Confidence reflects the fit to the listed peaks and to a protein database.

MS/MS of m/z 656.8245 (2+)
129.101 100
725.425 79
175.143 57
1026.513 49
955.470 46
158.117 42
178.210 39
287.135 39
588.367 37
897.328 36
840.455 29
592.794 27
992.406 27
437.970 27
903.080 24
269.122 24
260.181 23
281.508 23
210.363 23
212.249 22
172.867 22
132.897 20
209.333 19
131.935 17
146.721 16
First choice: GAGTADDHGDLK(+28.03)K
Chance of being right: 50%
Not ruled out: GAGTADDHGDLKK(+28.03) (prob. 35%)
Protein match: SusC-like TonB-dependent receptor (Fjoh_4814, A5FAF5) | Protein positions: 907-919 | Protein's organism: Flavobacterium johnsoniae | Neutral mass: 1311.634 Da
Fragment annotation, assuming the first: y1-H2O 129.101 | b4-H2O 269.122 | b4 287.135 | y5 588.367 | y11 2+ 592.794 | y6 725.425 | y7 840.455 | b10 897.328 | y8 955.470 | b11-H2O 992.406 | y9 1026.513

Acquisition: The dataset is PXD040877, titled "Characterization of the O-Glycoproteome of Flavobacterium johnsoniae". The sample was prepared from Flavobacterium johnsoniae UW101. Conditions of this sample: strain: UW101; material: soluble fraction; extract: SDS-PAGE gel bands, trypsin digest. The proteins were cleaved with trypsin. Instrument of acquisition: Orbitrap Fusion Lumos.